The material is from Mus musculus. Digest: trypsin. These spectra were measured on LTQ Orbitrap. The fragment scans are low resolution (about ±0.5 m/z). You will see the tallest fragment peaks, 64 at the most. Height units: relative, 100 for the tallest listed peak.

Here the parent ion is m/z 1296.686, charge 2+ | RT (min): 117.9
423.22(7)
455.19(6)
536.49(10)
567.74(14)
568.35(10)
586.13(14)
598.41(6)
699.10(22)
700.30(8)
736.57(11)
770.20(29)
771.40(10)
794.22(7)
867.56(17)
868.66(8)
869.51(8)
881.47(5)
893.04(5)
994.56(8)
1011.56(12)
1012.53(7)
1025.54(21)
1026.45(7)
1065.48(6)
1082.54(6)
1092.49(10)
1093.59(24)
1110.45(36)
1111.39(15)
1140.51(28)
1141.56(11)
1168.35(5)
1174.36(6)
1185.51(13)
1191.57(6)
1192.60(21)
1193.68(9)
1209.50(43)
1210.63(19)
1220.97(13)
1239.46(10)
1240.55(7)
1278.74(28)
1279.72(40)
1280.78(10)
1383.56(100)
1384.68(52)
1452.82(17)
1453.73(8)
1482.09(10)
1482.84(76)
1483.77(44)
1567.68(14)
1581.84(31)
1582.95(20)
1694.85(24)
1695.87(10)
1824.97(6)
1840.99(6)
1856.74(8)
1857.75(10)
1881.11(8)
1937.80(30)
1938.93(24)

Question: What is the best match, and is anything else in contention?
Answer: AEVQNLGGELVVSGVDSAMSLIQAAK[+6.0201] - very strong

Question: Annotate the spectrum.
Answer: y14 at 1383.56 | y15 at 1482.84 | y14 isotope at 1384.68 | y15 isotope at 1483.77 | b12 at 1209.50 | b13-NH3 or y13-NH3 at 1279.72 | b11 at 1110.45 | y16 at 1581.84 | y20 at 1937.80 | y11 at 1140.51 | b13-H2O or y13-H2O at 1278.74 | y20 isotope at 1938.93 | y17 at 1694.85 | b11-NH3 at 1093.59 | b12-NH3 at 1192.60 | y10 at 1025.54 | y16 isotope at 1582.95 | b12 isotope at 1210.63 | y8 at 867.56 | b15 at 1452.82 | b11 isotope at 1111.39 | b16 at 1567.68 | b10 at 1011.56 | y11 isotope at 1141.56 | y7 at 736.57 | b19 isotope at 1857.75 | b11-H2O at 1092.49 | y17 isotope at 1695.87 | y5 at 536.49 | y12 at 1239.46 | b12-NH3 isotope at 1193.68 | b10-NH3 at 994.56 | b19 at 1856.74 | y8 isotope at 868.66 | y19 at 1881.11 | b15 isotope at 1453.73 | y10 isotope at 1026.45 | y12 isotope at 1240.55 | b10 isotope at 1012.53 | y4 at 423.22 | b12-H2O at 1191.57 | a11 at 1082.54 | b9-NH3 at 881.47

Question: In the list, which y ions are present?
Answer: y4, y5, y7, y8, y10, y11, y12, y14, y15, y16, y17, y19 and y20.